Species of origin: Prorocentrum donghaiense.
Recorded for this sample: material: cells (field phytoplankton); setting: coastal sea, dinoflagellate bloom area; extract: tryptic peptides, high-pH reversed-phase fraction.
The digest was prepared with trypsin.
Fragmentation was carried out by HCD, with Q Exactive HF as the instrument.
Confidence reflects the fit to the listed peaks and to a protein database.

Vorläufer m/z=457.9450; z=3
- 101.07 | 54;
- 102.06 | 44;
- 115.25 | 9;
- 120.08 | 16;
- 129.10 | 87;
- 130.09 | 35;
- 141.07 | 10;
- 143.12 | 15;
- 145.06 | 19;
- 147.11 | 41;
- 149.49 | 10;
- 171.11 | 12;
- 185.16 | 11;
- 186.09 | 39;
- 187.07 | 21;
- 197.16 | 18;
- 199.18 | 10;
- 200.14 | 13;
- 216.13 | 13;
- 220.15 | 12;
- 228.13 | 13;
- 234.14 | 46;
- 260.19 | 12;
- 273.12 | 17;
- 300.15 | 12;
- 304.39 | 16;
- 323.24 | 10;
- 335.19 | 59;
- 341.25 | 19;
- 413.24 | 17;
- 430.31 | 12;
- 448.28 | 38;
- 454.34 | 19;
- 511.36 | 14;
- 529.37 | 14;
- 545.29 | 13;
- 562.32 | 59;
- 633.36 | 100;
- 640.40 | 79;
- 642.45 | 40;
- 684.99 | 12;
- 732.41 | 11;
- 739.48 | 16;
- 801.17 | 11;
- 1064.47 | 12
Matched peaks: y1 +K (147.11); y2 +S (234.14); y3 +T (335.19); y4 +L (448.28); y5 +N (562.32); y6 +A (633.36); b3 +KVI (341.25); b4 +I (454.34); b5 +G (511.36); b6 +E (640.40); y1-H2O (129.10); y1-NH3 (130.09); y2-H2O (216.13); y5-NH3 (545.29); b3-H2O (323.24); int. IG-CO (143.12); int. IG (171.11); int. AN (186.09); int. GE (187.07); int. NL-CO (200.14); int. NL (228.13); int. IGE (300.15); int. IIGE (413.24); imm. E (102.06)
Peptide call: KVIIGEVANLTSK 99%
Elemental formula: C61H110N16O19
Calculated mass: 1370.8133 Da
Precursor error: -0.1 ppm
Explained intensity: 70%
Cleavages seen: 10 of 12
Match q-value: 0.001
Neutral mass: 1370.813 Da
Order not fixed by the main ion series: K1-I3